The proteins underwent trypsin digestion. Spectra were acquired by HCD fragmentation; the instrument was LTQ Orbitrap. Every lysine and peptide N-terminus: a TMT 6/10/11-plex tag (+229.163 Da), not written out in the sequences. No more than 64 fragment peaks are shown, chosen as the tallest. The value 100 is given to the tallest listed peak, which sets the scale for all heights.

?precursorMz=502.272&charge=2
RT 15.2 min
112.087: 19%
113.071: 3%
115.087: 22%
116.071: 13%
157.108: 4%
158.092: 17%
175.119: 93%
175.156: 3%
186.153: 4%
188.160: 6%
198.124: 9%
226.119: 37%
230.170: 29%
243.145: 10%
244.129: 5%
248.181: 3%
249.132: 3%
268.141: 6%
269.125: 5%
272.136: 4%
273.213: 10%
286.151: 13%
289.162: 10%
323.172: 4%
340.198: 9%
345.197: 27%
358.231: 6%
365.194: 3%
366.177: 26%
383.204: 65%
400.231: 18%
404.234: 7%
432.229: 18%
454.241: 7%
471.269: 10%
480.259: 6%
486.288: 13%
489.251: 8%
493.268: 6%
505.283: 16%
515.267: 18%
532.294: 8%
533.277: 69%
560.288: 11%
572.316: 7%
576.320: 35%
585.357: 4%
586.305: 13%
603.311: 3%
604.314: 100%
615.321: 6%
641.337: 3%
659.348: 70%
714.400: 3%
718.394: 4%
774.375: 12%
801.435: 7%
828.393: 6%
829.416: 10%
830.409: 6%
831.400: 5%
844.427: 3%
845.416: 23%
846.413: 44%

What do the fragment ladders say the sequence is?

Precursor at m/z 502.272 and 2+, hence neutral mass 1002.529 Da.

With water plus a proton (19.018) as the starting point, the y ladder from the C-terminus reads:
y1 175.119: +156.101 = R
y3 400.231: +225.112 = possibly P + Q (order not shown)
y4 471.269: +71.038 = A
y5 572.316: +101.047 = T
y6 659.348: +87.032 = S
Step from the last y ion to MH+: 344.19 = D with the terminal +229.16

Reading from the N-terminal end, the b series starts at a proton (1.007):
b1 345.197: +344.190 = D with the terminal +229.16
b2 432.229: +87.032 = S
b3 533.277: +101.048 = T
b4 604.314: +71.037 = A
What remains between the final b ion and the whole peptide (MH+, less water)? 381.21 = an unread stretch

What the steps support is DSTA(225.112 Da)R; they leave the rest open.

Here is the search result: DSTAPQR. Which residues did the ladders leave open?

PQ weighs 225.111, for the gap of 225.112.
Calculated mass 1002.530 Da; observed 1002.529 Da.

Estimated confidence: 0.99
Interpreted peaks: 604.314 (b4) | 175.119 (y1) | 659.348 (y6) | 533.277 (b3) | 383.204 (y3-NH3) | 226.119 (int PQ) | 576.320 (a4) | 230.170 (cleaved tag) | 345.197 (b1) | 112.087 (immonium R-NH3) | 432.229 (b2) | 400.231 (y3) | 515.267 (b3-H2O) | 158.092 (y1-NH3) | 505.283 (a3) | 586.305 (b4-H2O) | 286.151 (y2-NH3) | 471.269 (y4) | 198.124 (int PQ-CO) | 572.316 (y5) | 404.234 (a2) | 454.241 (y4-NH3) | 493.268 (prec-H2O++) | 157.108 (y1-H2O) | 641.337 (y6-H2O)